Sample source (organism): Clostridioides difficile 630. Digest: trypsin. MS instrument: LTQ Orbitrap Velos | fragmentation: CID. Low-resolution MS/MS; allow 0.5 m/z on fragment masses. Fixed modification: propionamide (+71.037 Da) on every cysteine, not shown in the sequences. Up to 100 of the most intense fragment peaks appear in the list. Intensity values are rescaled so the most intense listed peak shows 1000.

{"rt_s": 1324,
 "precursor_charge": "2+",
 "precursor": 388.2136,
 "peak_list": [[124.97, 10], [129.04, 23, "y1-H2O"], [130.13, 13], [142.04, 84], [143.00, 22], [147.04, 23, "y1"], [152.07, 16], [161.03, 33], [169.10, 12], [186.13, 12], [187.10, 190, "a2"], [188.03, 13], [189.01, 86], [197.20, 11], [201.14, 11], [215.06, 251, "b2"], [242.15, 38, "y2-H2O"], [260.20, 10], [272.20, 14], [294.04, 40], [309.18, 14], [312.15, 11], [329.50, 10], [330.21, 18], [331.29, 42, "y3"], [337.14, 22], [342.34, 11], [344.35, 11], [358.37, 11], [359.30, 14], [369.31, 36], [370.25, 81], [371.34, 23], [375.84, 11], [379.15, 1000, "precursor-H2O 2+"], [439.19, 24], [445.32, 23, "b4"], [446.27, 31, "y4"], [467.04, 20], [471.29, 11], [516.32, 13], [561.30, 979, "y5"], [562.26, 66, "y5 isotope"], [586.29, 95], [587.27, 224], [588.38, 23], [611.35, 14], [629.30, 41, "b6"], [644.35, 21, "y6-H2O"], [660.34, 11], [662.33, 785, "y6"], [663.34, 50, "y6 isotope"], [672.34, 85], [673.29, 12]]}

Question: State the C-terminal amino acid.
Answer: Lysine, symbol K.

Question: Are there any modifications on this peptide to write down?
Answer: Modifications to report: none.

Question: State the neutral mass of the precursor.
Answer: Evaluating 2 × (m/z − 1.00728) gives 774.413 Da.

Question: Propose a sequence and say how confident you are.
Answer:
1) ITDDAIK [0.99]